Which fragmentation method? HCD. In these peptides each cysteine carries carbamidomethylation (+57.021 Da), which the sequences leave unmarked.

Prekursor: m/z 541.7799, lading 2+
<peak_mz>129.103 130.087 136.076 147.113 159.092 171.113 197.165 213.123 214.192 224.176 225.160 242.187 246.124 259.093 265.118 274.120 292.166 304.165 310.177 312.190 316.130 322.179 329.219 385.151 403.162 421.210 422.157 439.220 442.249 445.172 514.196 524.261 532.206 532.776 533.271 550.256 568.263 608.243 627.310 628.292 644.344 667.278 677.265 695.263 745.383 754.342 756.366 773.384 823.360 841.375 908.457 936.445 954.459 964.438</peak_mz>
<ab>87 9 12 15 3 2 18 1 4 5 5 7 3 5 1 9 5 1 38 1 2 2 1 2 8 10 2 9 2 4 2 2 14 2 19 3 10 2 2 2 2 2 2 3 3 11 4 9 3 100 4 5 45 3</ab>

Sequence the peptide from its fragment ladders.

Charge 2+ and m/z 541.7799 put the neutral mass of the precursor at 1081.545 Da.

y ions: C-terminus first, starting mass water plus a proton (19.018):
y1 147.113: +128.095 = K
y2 310.177: +163.064 = Y
y3 439.220: +129.043 = E
y4 568.263: +129.043 = E
y5 754.342: +186.079 = W
y6 841.375: +87.033 = S
y7 954.459: +113.084 = L/I
Delta (MH+ - last y): 128.09 = K

The b series is read from the N-terminus and starts from a proton (1.007):
b2 242.187: +241.180 = tentatively K + L/I, order unknown
b3 329.219: +87.032 = S
b5 644.344: +315.125 = tentatively E + W, order unknown
b6 773.384: +129.040 = E
b7 936.445: +163.061 = Y
From the end of the b ladder to the whole peptide (MH+, less water): 128.10 = K

The peptide in the match is KISWEEYK, at 1081.544 Da by calculation. Telling L from I takes more than these masses.

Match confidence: almost certain, 99%
Ion assignments:
129.103,y1-H2O
130.087,y1-NH3
136.076,imm Y
147.113,y1
159.092,imm W
214.192,a2
224.176,b2-H2O
225.160,b2-NH3
242.187,b2
246.124,int. SW-CO
259.093,int. EE
274.120,int. SW
292.166,y2-H2O
310.177,y2
312.190,b3-NH3
316.130,int. WE
329.219,b3
385.151,int. SWE-H2O
403.162,int. SWE
421.210,y3-H2O
422.157,int. EEY
439.220,y3
445.172,int. WEE
532.206,int. SWEE
532.776,parent-H2O++
533.271,parent-NH3++
550.256,y4-H2O
568.263,y4
627.310,b5-NH3
644.344,b5
754.342,y5
773.384,b6
823.360,y6-H2O
841.375,y6
908.457,a7
936.445,b7
954.459,y7